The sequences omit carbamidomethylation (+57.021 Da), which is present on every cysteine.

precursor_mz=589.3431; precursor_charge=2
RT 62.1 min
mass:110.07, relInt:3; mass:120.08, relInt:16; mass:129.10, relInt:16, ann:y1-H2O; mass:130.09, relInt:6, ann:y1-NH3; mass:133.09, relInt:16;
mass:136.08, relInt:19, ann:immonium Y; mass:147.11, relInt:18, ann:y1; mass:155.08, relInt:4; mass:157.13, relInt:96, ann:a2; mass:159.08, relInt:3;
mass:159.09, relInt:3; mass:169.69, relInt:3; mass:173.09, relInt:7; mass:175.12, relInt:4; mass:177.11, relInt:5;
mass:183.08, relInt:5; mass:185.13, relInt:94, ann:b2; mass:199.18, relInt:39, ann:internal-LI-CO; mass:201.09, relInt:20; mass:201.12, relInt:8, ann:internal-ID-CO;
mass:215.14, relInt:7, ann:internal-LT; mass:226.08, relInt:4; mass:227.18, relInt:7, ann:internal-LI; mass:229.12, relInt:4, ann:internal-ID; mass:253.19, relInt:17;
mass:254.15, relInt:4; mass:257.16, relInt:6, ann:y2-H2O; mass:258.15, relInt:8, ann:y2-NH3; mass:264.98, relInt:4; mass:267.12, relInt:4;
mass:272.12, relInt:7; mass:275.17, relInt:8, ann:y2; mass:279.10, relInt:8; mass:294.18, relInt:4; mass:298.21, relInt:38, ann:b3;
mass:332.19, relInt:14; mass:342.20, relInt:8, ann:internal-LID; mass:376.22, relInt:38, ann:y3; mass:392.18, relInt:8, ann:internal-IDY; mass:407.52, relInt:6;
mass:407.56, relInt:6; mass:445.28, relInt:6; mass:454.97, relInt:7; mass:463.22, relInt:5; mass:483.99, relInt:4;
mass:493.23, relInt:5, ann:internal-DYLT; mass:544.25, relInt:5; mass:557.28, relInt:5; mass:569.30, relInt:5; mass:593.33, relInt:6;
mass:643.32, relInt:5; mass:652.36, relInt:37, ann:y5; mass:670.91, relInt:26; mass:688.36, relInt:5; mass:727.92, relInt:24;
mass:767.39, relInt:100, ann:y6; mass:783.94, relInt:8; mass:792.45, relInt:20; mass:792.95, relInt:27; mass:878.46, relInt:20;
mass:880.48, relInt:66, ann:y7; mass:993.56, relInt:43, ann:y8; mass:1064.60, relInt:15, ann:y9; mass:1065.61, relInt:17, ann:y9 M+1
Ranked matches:
* LALIDYLTQK (firm)
Mods: none
Theoretical neutral mass: 1176.6754 Da
Mass error: -3.2 ppm
Share of listed intensity explained: 67%
Cleavages seen: 8 of 9
Organism: Homo sapiens
Neutral mass: 1176.672 Da
Order not shown by the fragments: Y6-L7

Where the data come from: Organism(s): Homo sapiens. Fragmentation technique: HCD.